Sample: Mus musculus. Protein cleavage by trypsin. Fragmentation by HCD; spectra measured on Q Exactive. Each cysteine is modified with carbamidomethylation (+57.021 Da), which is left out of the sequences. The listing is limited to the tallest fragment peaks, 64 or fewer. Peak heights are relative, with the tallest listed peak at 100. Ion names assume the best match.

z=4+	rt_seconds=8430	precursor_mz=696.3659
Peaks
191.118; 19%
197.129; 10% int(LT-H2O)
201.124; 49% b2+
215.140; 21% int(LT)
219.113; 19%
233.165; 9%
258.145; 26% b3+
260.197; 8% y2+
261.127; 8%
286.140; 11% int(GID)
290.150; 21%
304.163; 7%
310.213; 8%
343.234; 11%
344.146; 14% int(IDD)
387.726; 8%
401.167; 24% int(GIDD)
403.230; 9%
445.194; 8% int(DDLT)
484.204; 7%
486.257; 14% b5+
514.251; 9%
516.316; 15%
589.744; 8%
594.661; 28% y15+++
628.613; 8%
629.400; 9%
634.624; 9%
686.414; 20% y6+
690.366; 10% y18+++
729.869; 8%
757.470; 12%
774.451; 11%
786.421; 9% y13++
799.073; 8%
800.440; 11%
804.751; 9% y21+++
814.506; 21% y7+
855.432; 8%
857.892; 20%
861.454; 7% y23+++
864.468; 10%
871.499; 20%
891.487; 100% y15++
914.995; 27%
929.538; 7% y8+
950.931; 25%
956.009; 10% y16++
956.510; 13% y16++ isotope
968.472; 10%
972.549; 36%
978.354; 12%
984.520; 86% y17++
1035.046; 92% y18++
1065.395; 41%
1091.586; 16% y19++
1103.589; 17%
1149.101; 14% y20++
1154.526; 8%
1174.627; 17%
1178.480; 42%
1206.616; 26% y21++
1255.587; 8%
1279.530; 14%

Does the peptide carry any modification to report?
Yes. Modification entry: deamidation on Q14.

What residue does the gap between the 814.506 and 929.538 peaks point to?
Spacing 115.032 -> aspartate (D), residue mass 115.027.

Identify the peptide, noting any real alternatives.
- TVGIDDLTGEPLIQ[Deamidated]REDDKPETVIK (confidence 0.95)

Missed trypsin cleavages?
1 missed, following R15.

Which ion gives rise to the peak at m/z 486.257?
The peak at m/z 486.257 belongs to b5+, i.e. the first 5 residues (TVGID), charge 1+.